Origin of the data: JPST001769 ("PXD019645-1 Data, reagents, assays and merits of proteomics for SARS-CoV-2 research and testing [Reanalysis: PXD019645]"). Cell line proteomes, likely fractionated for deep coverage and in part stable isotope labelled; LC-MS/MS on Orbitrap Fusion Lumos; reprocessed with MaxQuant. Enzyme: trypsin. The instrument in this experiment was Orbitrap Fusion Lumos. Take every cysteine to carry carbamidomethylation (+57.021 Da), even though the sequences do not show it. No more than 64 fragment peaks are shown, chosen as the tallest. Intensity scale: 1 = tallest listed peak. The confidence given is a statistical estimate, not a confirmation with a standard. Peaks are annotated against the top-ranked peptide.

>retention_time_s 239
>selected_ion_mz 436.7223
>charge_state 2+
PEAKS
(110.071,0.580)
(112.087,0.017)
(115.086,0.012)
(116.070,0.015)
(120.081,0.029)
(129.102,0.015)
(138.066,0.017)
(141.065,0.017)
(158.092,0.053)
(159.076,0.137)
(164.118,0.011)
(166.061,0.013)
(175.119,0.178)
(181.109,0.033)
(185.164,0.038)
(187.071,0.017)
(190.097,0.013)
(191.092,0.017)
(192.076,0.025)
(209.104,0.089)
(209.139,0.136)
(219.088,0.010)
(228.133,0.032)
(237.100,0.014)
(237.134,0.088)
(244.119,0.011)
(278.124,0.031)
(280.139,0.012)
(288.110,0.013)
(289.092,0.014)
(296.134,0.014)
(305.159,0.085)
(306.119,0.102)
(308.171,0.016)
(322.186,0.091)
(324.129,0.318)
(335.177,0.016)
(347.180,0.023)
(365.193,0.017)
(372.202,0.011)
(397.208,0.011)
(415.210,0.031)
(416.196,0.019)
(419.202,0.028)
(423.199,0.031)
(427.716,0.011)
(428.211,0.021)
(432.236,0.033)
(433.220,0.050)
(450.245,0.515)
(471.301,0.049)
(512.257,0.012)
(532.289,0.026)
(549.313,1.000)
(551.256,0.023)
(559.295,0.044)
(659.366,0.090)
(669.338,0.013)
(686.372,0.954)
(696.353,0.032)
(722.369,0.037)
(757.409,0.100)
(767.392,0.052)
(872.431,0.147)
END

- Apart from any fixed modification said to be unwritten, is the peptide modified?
  None.

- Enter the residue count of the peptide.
  The peptide has 7 residues.

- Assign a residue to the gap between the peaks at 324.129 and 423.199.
  It works out to 99.070, which fits valine (V) (residue mass 99.068).

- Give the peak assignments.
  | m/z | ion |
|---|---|
| 175.119 | y1 +R |
| 322.186 | y2 +F |
| 450.245 | y3 +Q |
| 549.313 | y4 +V |
| 686.372 | y5 +H |
| 757.409 | y6 +A |
| 187.071 | b2 +DA |
| 324.129 | b3 +H |
| 423.199 | b4 +V |
| 551.256 | b5 +Q |
| 158.092 | y1-NH3 |
| 305.159 | y2-NH3 |
| 432.236 | y3-H2O |
| 433.220 | y3-NH3 |
| 532.289 | y4-NH3 |
| 335.177 | y5-NH3^2 |
| 306.119 | b3-H2O |
| 159.076 | a2 |
| 296.134 | a3 |
| 427.716 | precursor-H2O^2 |
| 428.211 | precursor-NH3^2 |
| 872.431 | precursor |
| 181.109 | int(AH-CO) |
| 209.104 | int(AH) |
| 209.139 | int(HV-CO) |
| 228.133 | int(VQ) |
| 237.134 | int(HV) |
| 308.171 | int(AHV) |
| 365.193 | int(HVQ) |
| 110.071 | imm(H) |
| 112.087 | imm(R-NH3) |
| 120.081 | imm(F) |

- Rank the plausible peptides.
  DAHVQFR
Probability: 99%
Runners-up: n/a

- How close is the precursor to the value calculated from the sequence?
  Theoretical m/z = 436.7223, thus error = 0.0 ppm.

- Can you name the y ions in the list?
  y1, y2, y3, y4, y5 and y6.

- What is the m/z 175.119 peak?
  The signal at m/z 175.119 corresponds to y1, namely the last residue (R), charge 1+.

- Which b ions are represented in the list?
  b2, b3, b4 and b5.